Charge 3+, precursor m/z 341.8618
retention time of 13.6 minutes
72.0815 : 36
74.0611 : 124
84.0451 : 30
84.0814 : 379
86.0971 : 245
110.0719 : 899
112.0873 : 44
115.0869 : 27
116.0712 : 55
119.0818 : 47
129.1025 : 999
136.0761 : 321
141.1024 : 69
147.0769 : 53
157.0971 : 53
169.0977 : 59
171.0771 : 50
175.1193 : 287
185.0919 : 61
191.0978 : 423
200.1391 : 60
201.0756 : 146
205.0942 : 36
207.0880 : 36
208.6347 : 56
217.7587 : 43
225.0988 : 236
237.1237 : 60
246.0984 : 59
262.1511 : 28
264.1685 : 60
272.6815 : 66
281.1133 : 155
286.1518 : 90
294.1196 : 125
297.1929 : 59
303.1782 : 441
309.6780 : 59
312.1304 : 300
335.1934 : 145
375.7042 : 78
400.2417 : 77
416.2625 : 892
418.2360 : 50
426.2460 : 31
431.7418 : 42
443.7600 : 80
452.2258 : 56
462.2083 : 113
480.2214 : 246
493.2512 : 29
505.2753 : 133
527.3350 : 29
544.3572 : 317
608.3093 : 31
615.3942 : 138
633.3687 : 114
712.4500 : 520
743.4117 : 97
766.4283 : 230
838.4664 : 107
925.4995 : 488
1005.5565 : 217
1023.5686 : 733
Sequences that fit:
1) HSSPAKIQR [99%]
Elemental formula: C43H74N16O13; Calculated monoisotopic mass: 1022.5621 Da; Mass error: +1.4 ppm; Bonds covered: 8 of 8; Protein: Inactive tyrosine-protein kinase PEAK1 (PEAK1, Q9H792); Organism: Homo sapiens
Fragment matches:
72.0815 : 36 <?>
74.0611 : 124 <?>
84.0451 : 30 <immonium Q-NH3>
84.0814 : 379 <immonium K-NH3>
86.0971 : 245 <immonium L/I>
110.0719 : 899 <immonium H>
112.0873 : 44 <immonium R-NH3>
115.0869 : 27 <?>
116.0712 : 55 <?>
119.0818 : 47 <?>
129.1025 : 999 <?>
136.0761 : 321 <?>
141.1024 : 69 <int. PA-CO>
147.0769 : 53 <?>
157.0971 : 53 <int. SP-CO>
169.0977 : 59 <int. PA>
171.0771 : 50 <?>
175.1193 : 287 <y1>
185.0919 : 61 <int. SP>
191.0978 : 423 <?>
200.1391 : 60 <int. AK>
201.0756 : 146 <?>
205.0942 : 36 <b4 2+>
207.0880 : 36 <b2-H2O>
208.6347 : 56 <y3 2+>
217.7587 : 43 <?>
225.0988 : 236 <b2>
237.1237 : 60 <?>
246.0984 : 59 <?>
262.1511 : 28 <?>
264.1685 : 60 <y4-NH3 2+>
272.6815 : 66 <y4 2+>
281.1133 : 155 <?>
286.1518 : 90 <y2-NH3>
294.1196 : 125 <b3-H2O>
297.1929 : 59 <int. PAK>
303.1782 : 441 <y2>
309.6780 : 59 <?>
312.1304 : 300 <b3>
335.1934 : 145 <?>
375.7042 : 78 <?>
400.2417 : 77 <y7 2+>
416.2625 : 892 <y3>
418.2360 : 50 <?>
426.2460 : 31 <?>
431.7418 : 42 <?>
443.7600 : 80 <y8 2+>
452.2258 : 56 <a5>
462.2083 : 113 <b5-H2O>
480.2214 : 246 <b5>
493.2512 : 29 <?>
505.2753 : 133 <?>
527.3350 : 29 <y4-NH3>
544.3572 : 317 <y4>
608.3093 : 31 <?>
615.3942 : 138 <y5>
633.3687 : 114 <?>
712.4500 : 520 <y6>
743.4117 : 97 <?>
766.4283 : 230 <?>
838.4664 : 107 <?>
925.4995 : 488 <?>
1005.5565 : 217 <?>
1023.5686 : 733 <precursor>

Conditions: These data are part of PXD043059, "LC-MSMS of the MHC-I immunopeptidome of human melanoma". The sample comes from Homo sapiens. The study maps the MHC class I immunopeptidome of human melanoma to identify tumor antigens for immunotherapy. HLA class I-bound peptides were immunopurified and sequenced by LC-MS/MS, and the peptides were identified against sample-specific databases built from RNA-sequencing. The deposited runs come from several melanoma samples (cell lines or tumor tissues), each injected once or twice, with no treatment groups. Experimental condition: extract: MHC class I immunoprecipitated peptides. Protease treatment was omitted before the peptides were measured. Note that the instrument was orbitrap.